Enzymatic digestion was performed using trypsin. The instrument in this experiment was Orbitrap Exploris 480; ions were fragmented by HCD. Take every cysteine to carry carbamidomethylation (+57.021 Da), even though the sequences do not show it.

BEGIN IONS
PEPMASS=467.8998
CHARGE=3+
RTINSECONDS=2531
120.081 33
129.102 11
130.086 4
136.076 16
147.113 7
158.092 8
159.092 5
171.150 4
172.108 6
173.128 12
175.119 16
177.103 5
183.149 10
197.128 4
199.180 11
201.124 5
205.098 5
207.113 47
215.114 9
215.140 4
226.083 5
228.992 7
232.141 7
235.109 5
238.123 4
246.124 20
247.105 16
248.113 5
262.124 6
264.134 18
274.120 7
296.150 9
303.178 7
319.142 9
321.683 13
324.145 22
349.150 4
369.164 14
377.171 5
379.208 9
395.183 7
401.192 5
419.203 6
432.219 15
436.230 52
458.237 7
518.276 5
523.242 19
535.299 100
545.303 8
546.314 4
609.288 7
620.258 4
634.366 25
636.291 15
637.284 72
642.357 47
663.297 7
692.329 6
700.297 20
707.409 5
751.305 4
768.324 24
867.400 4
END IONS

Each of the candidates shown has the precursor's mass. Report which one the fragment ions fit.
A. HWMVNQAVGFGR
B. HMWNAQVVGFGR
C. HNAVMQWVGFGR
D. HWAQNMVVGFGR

D, sequence HWAQNMVVGFGR.

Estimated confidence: 0.99
Interpreted peaks: 120.081 -> immonium F, 158.092 -> y1-NH3, 159.092 -> immonium W, 175.119 -> y1, 177.103 -> internal GF-CO, 205.098 -> internal GF, 215.114 -> y2-NH3, 232.141 -> y2, 262.124 -> b4 2+, 296.150 -> a2, 319.142 -> b5 2+, 324.145 -> b2, 377.171 -> b3-H2O, 379.208 -> y3, 395.183 -> b3, 419.203 -> y4-NH3, 436.230 -> y4, 518.276 -> y5-NH3, 523.242 -> b4, 535.299 -> y5, 609.288 -> a5, 620.258 -> b5-NH3, 634.366 -> y6, 637.284 -> b5, 768.324 -> b6, 867.400 -> b7